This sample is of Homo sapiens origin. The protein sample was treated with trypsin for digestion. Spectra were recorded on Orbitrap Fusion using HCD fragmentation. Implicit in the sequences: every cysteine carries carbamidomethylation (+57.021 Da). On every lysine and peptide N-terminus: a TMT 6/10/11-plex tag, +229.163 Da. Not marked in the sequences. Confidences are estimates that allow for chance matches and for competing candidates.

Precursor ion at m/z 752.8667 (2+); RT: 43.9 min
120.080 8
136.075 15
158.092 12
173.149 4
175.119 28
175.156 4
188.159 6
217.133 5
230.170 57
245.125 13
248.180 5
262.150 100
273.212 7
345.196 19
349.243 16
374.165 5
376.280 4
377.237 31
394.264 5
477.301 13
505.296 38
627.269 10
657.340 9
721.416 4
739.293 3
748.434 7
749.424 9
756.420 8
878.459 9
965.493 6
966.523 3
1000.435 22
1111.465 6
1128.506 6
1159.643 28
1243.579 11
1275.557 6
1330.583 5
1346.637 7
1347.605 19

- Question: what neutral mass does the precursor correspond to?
  1503.719 Da. Working: subtract the proton mass 1.00728 from the m/z, then multiply by 2.

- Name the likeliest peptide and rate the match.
  FQPFESYDSR
Estimated confidence: 99%

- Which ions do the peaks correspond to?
  y1 (175.119), y2 (262.150), y5 (627.269), y8 (1000.435), b1 (377.237), b2 (505.296), b4 (749.424), b5 (878.459), b6 (965.493), b8 (1243.579), y1-NH3 (158.092), y2-NH3 (245.125), y6-NH3 (739.293), y9-NH3 (1111.465), a1 (349.243), a2 (477.301), F immonium (120.080), Y immonium (136.075), tag ion (230.170)